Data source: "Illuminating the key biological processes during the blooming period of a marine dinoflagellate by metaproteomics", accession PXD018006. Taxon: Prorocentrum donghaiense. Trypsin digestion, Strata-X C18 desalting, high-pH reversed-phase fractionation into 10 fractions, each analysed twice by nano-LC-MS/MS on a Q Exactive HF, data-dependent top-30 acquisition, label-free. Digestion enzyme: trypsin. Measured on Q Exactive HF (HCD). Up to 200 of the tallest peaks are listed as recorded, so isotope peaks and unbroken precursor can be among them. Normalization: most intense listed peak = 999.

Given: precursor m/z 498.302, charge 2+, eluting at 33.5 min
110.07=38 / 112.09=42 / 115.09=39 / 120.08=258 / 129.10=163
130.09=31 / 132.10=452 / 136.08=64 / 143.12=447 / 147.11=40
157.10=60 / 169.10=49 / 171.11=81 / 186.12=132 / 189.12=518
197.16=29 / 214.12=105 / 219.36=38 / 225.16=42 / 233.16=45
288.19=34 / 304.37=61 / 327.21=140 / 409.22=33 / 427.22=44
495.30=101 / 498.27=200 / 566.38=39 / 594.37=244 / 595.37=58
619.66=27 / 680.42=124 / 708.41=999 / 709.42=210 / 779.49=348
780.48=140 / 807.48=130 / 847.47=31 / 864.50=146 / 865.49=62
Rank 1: GIRPAVNVGL
Assignment confidence: high, 99%
Monoisotopic mass: 994.5924 Da; Share of listed intensity explained: 80%; Bonds covered: 7 of 9; Termini: one end was not made by the enzyme
Peak labels: b7 at 708.41, y2 at 189.12, y1 at 132.10, a2 at 143.12, a8 at 779.49, b6 at 594.37, b7+i at 709.42, internal VG-CO at 129.10, b9 at 864.50, b3 at 327.21, internal VN-CO at 186.12, b8 at 807.48, a7 at 680.42, internal VN at 214.12, b5 at 495.30, b2 at 171.11, internal VG at 157.10, b6+i at 595.37, internal PA at 169.10, immonium R-NH3 at 112.09, a6 at 566.38, y3 at 288.19, b9-NH3 at 847.47